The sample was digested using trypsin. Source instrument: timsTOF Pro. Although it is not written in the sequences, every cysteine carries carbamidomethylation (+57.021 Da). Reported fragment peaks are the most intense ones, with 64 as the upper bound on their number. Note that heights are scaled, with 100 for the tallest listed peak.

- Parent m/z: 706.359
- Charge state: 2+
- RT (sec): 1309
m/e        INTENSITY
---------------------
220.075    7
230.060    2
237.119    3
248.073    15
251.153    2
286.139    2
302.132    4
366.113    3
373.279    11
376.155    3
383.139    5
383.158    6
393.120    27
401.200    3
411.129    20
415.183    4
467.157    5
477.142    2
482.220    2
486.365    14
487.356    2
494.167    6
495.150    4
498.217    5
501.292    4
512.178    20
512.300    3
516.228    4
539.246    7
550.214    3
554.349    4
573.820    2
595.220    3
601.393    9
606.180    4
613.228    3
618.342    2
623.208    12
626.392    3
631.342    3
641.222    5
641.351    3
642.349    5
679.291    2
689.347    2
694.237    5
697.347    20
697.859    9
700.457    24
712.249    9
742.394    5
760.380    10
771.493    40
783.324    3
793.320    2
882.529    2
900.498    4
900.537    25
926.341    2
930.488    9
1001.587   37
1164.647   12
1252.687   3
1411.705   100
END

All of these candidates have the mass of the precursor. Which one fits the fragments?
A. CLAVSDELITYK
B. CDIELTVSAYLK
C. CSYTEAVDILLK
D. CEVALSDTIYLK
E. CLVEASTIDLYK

C, that is, CSYTEAVDILLK. Matched fragment ions of the b and y series: 0 for A, 1 for B, 15 for C, 1 for D and 0 for E.

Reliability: 99%
Ion assignments:
220.075	a2+
230.060	b2-H2O+
248.073	b2+
286.139	internal-AVD
302.132	internal-TEA
373.279	y3+
383.139	a3+
393.120	b3-H2O+
401.200	internal-TEAV
411.129	b3+
415.183	internal-EAVD
486.365	y4+
494.167	b4-H2O+
501.292	y9++
512.178	b4+
573.820	y10-H2O++
601.393	y5+
613.228	a5+
623.208	b5-H2O+
641.222	b5+
694.237	b6-H2O+
697.347	p-H2O++
697.859	p-NH3++
700.457	y6+
712.249	b6+
771.493	y7+
793.320	b7-H2O+
882.529	y8-H2O+
900.537	y8+
926.341	b8+
1001.587	y9+
1164.647	y10+
1411.705	p+